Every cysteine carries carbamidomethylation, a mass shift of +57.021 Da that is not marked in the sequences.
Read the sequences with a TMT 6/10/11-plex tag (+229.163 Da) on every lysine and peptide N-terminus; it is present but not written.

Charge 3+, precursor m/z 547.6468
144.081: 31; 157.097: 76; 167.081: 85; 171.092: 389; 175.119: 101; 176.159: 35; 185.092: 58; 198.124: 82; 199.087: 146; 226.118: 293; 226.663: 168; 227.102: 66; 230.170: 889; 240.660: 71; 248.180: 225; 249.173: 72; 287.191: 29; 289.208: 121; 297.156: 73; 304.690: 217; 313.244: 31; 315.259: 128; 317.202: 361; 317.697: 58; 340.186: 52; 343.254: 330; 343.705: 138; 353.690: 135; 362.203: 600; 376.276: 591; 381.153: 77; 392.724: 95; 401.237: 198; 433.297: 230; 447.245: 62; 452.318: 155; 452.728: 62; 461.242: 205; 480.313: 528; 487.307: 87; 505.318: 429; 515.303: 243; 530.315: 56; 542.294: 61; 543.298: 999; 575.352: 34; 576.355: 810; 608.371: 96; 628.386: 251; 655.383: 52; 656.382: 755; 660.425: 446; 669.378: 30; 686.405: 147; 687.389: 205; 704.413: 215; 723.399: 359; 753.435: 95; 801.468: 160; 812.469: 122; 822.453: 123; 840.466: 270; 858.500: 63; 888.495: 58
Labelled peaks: 376.276 [y(1)], 505.318 [y(2)], 576.355 [y(3)], 704.413 [y(4)], 801.468 [y(5)], 401.237 [y(5)^2], 888.495 [y(6)], 317.202 [b(1)], 543.298 [b(3)], 656.382 [b(4)], 753.435 [b(5)], 840.466 [b(6)], 487.307 [y(2)-18], 686.405 [y(4)-18], 687.389 [y(4)-17], 343.705 [y(4)-18^2], 392.724 [y(5)-17^2], 822.453 [b(6)-18], 289.208 [a(1)], 515.303 [a(3)], 628.386 [a(4)], 812.469 [a(6)], 157.097 [PS-28 internal], 167.081 [PS-18 internal], 185.092 [PS internal], 198.124 [PQ-28 internal], 226.118 [PQ internal], 227.102 [PE internal], 297.156 [PQA internal], 340.186 [PEL internal], 230.170 [cleaved tag]
Matches: {"SPELPSPQAEK": 0.99}
Calculated monoisotopic mass: 1639.9187 Da; Precursor error: -0.1 ppm; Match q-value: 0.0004; From protein: Mitochondrial disaggregase (CLPB, Q9H078); Species: Homo sapiens; Observed mass: 1639.919 Da; Order not shown by the fragments: P2-E3

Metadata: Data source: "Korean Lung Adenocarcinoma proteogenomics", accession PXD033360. Species sampled: Homo sapiens. Recorded for this sample: material: lung tissue; clinical group: never-smoker lung adenocarcinoma without EGFR or ALK alteration; extract: tryptic peptides, high-pH reversed-phase fraction, global proteome; fraction: 8. The sample was digested using trypsin. Note that the data were acquired on Q Exactive with HCD fragmentation.